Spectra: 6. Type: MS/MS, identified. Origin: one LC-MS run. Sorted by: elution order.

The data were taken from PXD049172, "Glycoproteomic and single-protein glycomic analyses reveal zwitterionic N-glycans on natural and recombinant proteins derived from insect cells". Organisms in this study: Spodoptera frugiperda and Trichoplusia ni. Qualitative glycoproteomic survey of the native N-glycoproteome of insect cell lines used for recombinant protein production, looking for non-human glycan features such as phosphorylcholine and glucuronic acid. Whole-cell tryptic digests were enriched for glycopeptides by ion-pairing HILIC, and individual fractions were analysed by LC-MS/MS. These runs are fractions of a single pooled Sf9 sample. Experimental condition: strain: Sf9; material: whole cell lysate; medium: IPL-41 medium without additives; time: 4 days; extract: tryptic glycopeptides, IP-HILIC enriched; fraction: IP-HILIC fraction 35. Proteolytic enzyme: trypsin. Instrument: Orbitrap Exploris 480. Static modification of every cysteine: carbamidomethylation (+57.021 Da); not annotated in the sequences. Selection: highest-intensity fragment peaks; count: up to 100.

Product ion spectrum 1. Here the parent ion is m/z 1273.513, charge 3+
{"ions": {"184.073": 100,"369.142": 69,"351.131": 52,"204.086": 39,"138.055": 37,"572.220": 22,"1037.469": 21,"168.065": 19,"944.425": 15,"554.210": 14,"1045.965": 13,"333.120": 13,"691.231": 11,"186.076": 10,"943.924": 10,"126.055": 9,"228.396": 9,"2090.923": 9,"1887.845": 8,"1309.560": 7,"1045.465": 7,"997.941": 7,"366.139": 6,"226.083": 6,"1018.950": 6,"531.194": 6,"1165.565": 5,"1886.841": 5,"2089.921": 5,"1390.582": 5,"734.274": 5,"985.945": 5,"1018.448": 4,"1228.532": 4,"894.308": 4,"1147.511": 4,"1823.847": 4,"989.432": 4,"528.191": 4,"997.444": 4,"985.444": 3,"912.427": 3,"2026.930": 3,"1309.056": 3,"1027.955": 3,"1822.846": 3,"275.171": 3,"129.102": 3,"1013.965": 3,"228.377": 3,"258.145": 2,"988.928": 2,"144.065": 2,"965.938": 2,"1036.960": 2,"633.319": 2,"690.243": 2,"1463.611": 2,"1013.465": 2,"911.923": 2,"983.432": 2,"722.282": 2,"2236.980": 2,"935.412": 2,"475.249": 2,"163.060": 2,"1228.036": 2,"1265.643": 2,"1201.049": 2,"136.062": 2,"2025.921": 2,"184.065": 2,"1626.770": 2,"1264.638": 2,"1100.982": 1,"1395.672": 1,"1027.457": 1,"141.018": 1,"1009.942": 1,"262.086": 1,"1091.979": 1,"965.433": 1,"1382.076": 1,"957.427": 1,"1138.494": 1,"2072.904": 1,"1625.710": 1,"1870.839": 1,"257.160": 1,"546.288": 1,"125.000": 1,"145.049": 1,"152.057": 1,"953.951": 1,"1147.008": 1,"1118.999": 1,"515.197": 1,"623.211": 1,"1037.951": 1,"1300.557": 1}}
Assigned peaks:
275.171	y2 +QK
475.249	y4 +AE
546.288	y5 +A
633.319	y6 +S
1037.469	y9 +PCF
1165.565	y10 +K
1264.638	y11 +V
1395.672	y12 +M
262.086	b2 +NM(+15.99)
623.211	b5 +TEM
722.282	b6 +V
129.102	y1-H2O
257.160	y2-H2O
258.145	y2-NH3
138.055	HexNAc fragment
144.065	HexNAc fragment
168.065	HexNAc-2H2O
186.076	HexNAc-H2O
204.086	HexNAc
366.139	HexHexNAc
528.191	Hex2HexNAc
943.924	Y0^2+
1045.465	Y1^2+
1147.008	Y2^2+
1228.036	Y3^2+
1309.056	Y4^2+
1886.841	Y0
2089.921	Y1
944.425	Y0^2+ 13C
1045.965	Y1^2+ 13C
1228.532	Y3^2+ 13C
1265.643	y11 13C
1309.560	Y4^2+ 13C
1887.845	Y0 13C
2090.923	Y1 13C
Peptide call: NM(+15.99)TEMVKPCFSAAEQK carrying about 1931 Da of N-glycan of unsettled composition, taking the precursor as the M+1 isotope peak
Chance of being right: 0.90
Neutral mass: 3817.517 Da

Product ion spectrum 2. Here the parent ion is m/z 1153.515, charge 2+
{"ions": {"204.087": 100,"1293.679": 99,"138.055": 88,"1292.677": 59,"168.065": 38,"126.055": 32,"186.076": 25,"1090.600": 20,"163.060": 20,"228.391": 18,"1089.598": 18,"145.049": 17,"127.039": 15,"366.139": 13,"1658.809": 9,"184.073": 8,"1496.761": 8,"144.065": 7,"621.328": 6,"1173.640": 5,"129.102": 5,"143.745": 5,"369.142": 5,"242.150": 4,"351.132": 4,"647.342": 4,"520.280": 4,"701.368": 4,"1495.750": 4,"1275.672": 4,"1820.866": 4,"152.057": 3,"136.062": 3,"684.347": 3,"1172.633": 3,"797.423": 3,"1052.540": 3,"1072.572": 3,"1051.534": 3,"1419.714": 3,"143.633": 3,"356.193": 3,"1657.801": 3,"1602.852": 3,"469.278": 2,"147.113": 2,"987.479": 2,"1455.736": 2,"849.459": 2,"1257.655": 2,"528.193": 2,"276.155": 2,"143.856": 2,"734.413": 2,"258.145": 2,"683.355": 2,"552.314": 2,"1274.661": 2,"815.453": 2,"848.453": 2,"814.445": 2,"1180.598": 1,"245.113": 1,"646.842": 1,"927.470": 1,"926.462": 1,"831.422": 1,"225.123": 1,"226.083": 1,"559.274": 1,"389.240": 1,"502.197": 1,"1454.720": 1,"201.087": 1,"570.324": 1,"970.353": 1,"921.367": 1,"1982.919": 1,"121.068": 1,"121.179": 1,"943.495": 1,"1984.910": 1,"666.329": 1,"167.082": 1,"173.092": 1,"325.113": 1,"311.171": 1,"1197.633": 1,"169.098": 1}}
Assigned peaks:
147.113	y1 +K
276.155	y2 +E
389.240	y3 +I
520.280	y4 +M
621.328	y5 +T
311.171	y5^2+
734.413	y6 +L
848.453	y7 +N
242.150	b2 +IQ
356.193	b3 +N
469.278	b4 +L
570.324	b5 +T
701.368	b6 +M
814.445	b7 +I
943.495	b8 +E
129.102	y1-H2O
258.145	y2-H2O
831.422	y7-NH3
225.123	b2-NH3
552.314	b5-H2O
683.355	b6-H2O
684.347	b6-NH3
797.423	b7-NH3
926.462	b8-NH3
138.055	HexNAc fragment
144.065	HexNAc fragment
168.065	HexNAc-2H2O
186.076	HexNAc-H2O
204.087	HexNAc
366.139	HexHexNAc
528.193	Hex2HexNAc
646.842	Y1^2+
1089.598	Y0
1292.677	Y1
1495.750	Y2
1657.801	Y3
815.453	b7 13C
927.470	b8-NH3 13C
1090.600	Y0 13C
Peptide call: IQN(+1216.42)LTMIEK
Chance of being right: 0.90
PTMs: an N-glycan of composition HexNAc2Hex5 on N3 | Molecular formula: C93H160N14O50S | Share of listed intensity explained: 58% | Neutral mass: 2305.015 Da

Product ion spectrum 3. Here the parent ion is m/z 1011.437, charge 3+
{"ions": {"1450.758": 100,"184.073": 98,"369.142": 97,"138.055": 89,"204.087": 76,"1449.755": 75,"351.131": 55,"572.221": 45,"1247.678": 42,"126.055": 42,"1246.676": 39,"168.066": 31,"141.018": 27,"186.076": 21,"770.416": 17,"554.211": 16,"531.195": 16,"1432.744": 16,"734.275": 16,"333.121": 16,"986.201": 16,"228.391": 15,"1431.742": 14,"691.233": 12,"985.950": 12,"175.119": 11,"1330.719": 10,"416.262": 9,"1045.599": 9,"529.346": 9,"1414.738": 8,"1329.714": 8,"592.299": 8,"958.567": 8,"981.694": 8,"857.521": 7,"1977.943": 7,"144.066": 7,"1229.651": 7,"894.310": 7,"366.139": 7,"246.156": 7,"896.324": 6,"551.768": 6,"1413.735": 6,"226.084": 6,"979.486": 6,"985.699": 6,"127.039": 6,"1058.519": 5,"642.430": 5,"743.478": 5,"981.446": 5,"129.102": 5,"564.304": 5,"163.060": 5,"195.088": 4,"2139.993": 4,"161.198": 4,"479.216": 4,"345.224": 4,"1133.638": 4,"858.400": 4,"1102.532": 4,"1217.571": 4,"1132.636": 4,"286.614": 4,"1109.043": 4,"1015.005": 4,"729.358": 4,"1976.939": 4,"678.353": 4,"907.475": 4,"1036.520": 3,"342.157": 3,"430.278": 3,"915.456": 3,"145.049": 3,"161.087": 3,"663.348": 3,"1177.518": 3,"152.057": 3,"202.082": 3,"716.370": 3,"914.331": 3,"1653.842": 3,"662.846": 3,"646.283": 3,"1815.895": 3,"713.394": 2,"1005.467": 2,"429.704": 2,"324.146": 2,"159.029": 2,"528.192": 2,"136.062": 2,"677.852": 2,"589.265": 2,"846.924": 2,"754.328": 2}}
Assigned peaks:
175.119	y1 +R
246.156	y2 +A
345.224	y3 +V
416.262	y4 +A
529.346	y5 +L
642.430	y6 +L
743.478	y7 +T
857.521	y8 +N
958.567	y9 +T
1045.599	y10 +S
1132.636	y11 +S
202.082	b2 +NS
184.073	b2-H2O
138.055	HexNAc fragment
144.066	HexNAc fragment
168.066	HexNAc-2H2O
186.076	HexNAc-H2O
204.087	HexNAc
366.139	HexHexNAc
528.192	Hex2HexNAc
1246.676	Y0
1449.755	Y1
1976.939	Y4
1133.638	y11 13C
1247.678	Y0 13C
1450.758	Y1 13C
1977.943	Y4 13C
Peptide call: N(+1784.63)SSTNTLLAVAR at M+1
Chance of being right: 0.90
PTMs: an N-glycan of composition HexNAc4Hex6 on N1 | Molecular formula: C119H203N21O69 | Share of listed intensity explained: 50% | Neutral mass: 3031.289 Da (M+1 peak)

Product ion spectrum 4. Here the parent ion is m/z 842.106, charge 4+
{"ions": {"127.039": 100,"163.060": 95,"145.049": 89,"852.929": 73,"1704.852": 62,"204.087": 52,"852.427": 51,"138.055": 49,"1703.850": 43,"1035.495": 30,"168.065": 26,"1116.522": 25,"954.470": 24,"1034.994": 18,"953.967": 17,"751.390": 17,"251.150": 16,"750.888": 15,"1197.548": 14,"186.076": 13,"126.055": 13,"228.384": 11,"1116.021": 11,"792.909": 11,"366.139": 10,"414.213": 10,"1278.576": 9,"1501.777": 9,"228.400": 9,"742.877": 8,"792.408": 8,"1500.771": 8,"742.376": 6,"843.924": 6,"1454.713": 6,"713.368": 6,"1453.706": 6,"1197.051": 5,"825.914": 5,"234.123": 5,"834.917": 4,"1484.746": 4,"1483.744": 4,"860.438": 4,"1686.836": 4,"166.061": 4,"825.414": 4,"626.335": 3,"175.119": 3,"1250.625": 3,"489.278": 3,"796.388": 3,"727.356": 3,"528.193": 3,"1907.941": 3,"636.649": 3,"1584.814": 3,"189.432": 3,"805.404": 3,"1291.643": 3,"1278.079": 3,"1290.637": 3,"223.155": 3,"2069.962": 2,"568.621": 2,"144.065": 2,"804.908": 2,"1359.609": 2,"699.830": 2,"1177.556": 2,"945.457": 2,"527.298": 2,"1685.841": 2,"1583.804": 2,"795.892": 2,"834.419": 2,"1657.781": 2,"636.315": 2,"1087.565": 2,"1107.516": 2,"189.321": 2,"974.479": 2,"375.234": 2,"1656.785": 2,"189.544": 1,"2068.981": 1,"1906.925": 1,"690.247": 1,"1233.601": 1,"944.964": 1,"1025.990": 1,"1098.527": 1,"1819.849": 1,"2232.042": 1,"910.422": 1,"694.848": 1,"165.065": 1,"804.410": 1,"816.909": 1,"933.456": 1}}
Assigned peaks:
175.119	y1 +R
375.234	y3 +SI
489.278	y4 +N
626.335	y5 +H
713.368	y6 +S
860.438	y7 +F
974.479	y8 +N
1087.565	y9 +L
1250.625	y10 +Y
251.150	b2 +LH
414.213	b3 +Y
527.298	b4 +L
1233.601	y10-NH3
223.155	a2
138.055	HexNAc fragment
144.065	HexNAc fragment
168.065	HexNAc-2H2O
186.076	HexNAc-H2O
204.087	HexNAc
366.139	HexHexNAc
528.193	Hex2HexNAc
568.621	Y1^3+
636.315	Y2^3+
750.888	Y0^2+
852.427	Y1^2+
953.967	Y2^2+
1034.994	Y3^2+
1116.021	Y4^2+
1197.051	Y5^2+
1500.771	Y0
1703.850	Y1
1906.925	Y2
2068.981	Y3
636.649	Y2^3+ 13C
751.390	Y0^2+ 13C
852.929	Y1^2+ 13C
954.470	Y2^2+ 13C
1035.495	Y3^2+ 13C
1116.522	Y4^2+ 13C
1197.548	Y5^2+ 13C
1501.777	Y0 13C
1704.852	Y1 13C
1907.941	Y2 13C
Peptide call: LHYLN(+1864.63)FSHNSIR
Chance of being right: 0.90
PTMs: an N-glycan of composition HexNAc2Hex9 on N5 | Molecular formula: C138H217N23O73 | Share of listed intensity explained: 58% | Neutral mass: 3364.395 Da

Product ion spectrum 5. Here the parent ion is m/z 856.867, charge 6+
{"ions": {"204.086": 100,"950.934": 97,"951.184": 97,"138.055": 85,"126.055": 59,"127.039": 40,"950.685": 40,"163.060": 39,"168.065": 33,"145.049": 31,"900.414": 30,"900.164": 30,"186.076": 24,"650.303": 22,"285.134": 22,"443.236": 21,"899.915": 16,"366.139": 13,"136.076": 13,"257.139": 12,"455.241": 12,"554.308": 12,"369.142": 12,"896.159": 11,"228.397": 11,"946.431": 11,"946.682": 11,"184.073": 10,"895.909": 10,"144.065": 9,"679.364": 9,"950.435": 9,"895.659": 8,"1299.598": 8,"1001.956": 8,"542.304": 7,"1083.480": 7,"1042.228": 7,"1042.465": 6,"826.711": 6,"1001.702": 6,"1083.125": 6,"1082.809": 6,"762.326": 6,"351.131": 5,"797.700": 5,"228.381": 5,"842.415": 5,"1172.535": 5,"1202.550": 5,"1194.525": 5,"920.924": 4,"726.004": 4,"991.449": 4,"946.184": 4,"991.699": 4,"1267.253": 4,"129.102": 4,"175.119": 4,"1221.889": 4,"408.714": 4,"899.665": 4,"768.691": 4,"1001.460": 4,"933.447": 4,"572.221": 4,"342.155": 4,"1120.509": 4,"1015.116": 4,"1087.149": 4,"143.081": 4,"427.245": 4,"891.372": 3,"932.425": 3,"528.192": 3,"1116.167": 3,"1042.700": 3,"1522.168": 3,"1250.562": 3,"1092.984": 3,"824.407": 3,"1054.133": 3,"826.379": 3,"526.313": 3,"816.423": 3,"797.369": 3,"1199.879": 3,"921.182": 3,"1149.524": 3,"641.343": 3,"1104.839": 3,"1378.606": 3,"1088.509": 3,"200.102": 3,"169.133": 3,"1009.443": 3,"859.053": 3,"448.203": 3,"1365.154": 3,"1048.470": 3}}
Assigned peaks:
175.119	y1 +R
443.236	y4 +PGN
542.304	y5 +V
679.364	y6 +H
816.423	y7 +H
408.714	y7^2+
1202.550	y10 +PCE
1299.598	y11 +P
650.303	y11^2+
797.369	y20^3+
826.379	y21^3+ +S
285.134	b2 +HF
342.155	b3 +G
455.241	b4 +L
554.308	b5 +V
641.343	b6 +S
842.415	b9 +GGS
946.431	b18^2+
824.407	b9-H2O
1083.480	b20-H2O^2+
257.139	a2
427.245	a4
526.313	a5
138.055	HexNAc fragment
144.065	HexNAc fragment
168.065	HexNAc-2H2O
186.076	HexNAc-H2O
204.086	HexNAc
366.139	HexHexNAc
528.192	Hex2HexNAc
899.665	Y0^4+
950.435	Y1^4+
136.076	Y immonium
797.700	y20^3+ 13C
826.711	y21^3+ 13C
Peptide call: HFGLVSGGSYN(+1540.53)SSQGCRPYEIPPCEHHVPGNR
Chance of being right: 0.90
PTMs: an N-glycan of composition HexNAc2Hex7 on N11 | Molecular formula: C212H323N51O93S2 | Share of listed intensity explained: 40% | Neutral mass: 5135.158 Da

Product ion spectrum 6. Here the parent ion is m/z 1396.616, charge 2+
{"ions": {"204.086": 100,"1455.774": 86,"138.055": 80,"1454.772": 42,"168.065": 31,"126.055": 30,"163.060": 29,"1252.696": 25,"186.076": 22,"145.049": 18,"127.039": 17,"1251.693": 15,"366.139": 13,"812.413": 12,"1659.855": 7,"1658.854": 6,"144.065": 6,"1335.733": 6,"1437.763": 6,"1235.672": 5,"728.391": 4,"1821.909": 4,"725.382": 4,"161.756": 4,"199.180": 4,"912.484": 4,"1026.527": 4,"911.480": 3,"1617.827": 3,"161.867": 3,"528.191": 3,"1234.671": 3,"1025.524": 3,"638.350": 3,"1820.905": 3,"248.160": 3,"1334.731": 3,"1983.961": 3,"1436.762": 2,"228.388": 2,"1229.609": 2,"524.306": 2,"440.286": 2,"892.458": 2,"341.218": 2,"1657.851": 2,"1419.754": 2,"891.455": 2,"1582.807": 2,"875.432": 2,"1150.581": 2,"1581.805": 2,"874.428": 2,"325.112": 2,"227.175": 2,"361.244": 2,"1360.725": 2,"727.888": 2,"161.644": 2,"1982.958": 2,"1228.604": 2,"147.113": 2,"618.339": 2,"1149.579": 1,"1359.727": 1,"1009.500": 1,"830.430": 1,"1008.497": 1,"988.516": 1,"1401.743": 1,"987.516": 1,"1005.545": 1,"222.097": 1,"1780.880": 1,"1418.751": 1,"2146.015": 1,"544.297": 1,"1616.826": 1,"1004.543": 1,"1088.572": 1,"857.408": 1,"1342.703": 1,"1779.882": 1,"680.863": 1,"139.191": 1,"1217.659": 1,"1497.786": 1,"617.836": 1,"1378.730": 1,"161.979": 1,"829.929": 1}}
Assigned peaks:
147.113	y1 +K
248.160	y2 +T
361.244	y3 +L
524.306	y4 +Y
638.350	y5 +N
725.382	y6 +S
812.413	y7 +S
911.480	y8 +V
1025.524	y9 +N
227.175	b2 +LL
341.218	b3 +N
440.286	b4 +V
728.391	b7 +SSN
891.455	b8 +Y
1004.543	b9 +L
1008.497	y9-NH3
874.428	b8-NH3
987.516	b9-NH3
199.180	a2
138.055	HexNAc fragment
144.065	HexNAc fragment
168.065	HexNAc-2H2O
186.076	HexNAc-H2O
204.086	HexNAc
366.139	HexHexNAc
528.191	Hex2HexNAc
727.888	Y1^2+
1251.693	Y0
1454.772	Y1
1657.851	Y2
875.432	b8-NH3 13C
892.458	b8 13C
912.484	y8 13C
988.516	b9-NH3 13C
1005.545	b9 13C
1009.500	y9-NH3 13C
1026.527	y9 13C
Peptide call: LLN(+1540.53)VSSNYLTK
Chance of being right: 0.90
PTMs: an N-glycan of composition HexNAc2Hex7 on N3 | Molecular formula: C114H190N16O63 | Share of listed intensity explained: 55% | Neutral mass: 2791.217 Da